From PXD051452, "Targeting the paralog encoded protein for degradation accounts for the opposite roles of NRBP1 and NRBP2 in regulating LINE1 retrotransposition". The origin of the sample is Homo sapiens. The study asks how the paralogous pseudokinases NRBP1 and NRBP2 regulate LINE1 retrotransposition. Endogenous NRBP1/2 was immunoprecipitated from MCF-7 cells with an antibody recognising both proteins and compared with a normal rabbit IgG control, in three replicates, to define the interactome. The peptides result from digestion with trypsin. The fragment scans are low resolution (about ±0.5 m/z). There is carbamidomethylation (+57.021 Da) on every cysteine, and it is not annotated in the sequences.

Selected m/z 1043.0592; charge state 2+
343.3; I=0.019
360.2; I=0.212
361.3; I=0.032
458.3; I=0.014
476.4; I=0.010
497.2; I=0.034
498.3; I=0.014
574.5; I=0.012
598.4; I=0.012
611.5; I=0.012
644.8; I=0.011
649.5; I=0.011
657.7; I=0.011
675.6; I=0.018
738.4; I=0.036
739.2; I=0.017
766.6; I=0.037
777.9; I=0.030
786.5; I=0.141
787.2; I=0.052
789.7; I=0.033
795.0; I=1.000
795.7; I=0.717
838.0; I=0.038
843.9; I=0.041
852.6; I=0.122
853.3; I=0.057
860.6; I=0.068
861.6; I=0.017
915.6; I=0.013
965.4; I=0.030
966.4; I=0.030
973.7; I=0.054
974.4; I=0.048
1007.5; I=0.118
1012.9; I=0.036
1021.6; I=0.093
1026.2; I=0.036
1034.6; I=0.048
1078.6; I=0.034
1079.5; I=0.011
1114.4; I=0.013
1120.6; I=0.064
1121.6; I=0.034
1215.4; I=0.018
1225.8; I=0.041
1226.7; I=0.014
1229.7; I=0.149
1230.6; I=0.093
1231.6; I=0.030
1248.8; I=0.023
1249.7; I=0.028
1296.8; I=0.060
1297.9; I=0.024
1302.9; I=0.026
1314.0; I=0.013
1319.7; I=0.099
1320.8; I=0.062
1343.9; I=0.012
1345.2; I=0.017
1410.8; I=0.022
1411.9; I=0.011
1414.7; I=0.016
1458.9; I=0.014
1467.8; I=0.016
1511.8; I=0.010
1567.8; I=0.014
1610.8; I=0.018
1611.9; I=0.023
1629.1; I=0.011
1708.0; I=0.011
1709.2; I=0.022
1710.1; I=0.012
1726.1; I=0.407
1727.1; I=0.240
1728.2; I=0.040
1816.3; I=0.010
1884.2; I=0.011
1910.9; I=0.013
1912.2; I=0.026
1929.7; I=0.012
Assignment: [Delta:H(2)C(2)]-IIEDLRAQIFANTVDNAR
Probability: 90%
Competing matches: n/a
Monoisotopic mass: 2084.1015 Da
Protein's organism: Homo sapiens
Neutral mass: 2084.104 Da
Peak annotations: 360.2 (y(3)); 361.3 (y(3) 13C); 497.2 (b(4)); 498.3 (b(4) 13C); 766.6 (b(6)); 789.7 (y(7)); 795.0 (y(14)++); 852.6 (y(15)++); 860.6 (y(8)); 861.6 (y(8) 13C); 965.4 (b(8)); 973.7 (y(17)++); 1007.5 (y(9)); 1078.6 (b(9)); 1079.5 (b(9) 13C); 1120.6 (y(10)); 1121.6 (y(10) 13C); 1225.8 (b(10)); 1226.7 (b(10) 13C); 1248.8 (y(11)); 1296.8 (b(11)); 1297.9 (b(11) 13C); 1319.7 (y(12)); 1320.8 (y(12) 13C); 1410.8 (b(12)); 1411.9 (b(12) 13C); 1726.1 (b(15)); 1727.1 (b(15) 13C)